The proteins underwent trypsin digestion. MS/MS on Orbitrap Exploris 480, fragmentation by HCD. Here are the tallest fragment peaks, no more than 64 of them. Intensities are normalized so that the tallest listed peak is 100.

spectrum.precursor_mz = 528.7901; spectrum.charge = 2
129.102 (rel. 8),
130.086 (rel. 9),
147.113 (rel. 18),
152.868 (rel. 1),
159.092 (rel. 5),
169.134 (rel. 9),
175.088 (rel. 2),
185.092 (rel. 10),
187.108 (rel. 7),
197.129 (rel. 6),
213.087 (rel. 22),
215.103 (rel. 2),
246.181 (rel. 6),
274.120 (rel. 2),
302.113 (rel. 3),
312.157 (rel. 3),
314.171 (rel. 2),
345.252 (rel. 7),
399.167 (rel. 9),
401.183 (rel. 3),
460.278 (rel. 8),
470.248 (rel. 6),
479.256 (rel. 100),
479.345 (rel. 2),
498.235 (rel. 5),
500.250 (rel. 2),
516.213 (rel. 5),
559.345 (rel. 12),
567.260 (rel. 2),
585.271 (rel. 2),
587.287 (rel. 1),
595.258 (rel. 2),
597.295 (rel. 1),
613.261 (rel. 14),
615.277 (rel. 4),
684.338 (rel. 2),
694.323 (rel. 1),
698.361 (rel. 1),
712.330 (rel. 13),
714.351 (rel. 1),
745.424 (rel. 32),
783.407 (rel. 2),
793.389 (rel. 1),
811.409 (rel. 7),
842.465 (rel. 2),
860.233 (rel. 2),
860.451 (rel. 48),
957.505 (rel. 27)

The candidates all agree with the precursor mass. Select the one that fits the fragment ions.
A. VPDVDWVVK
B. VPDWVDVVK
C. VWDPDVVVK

It's B: VPDWVDVVK. Totals of matched b and y ions: 11 for A, 13 for B and 11 for C.

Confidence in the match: confident
What each peak is:
147.11: y1
246.18: y2
345.25: y3
460.28: y4
559.35: y5
745.42: y6
860.45: y7
957.51: y8
479.26: y8^2+
197.13: b2
312.16: b3
498.24: b4
712.33: b6
129.10: y1-H2O
130.09: y1-NH3
470.25: y8-H2O^2+
694.32: b6-H2O
793.39: b7-H2O
169.13: a2
684.34: a6
185.09: internal PD-CO
187.11: internal VD-CO
213.09: internal PD
215.10: internal VD
274.12: internal DW-CO
302.11: internal DW
314.17: internal VDV
399.17: internal PDW
401.18: internal DWV
500.25: internal WVDV
516.21: internal DWVD
613.26: internal PDWVD
159.09: W immonium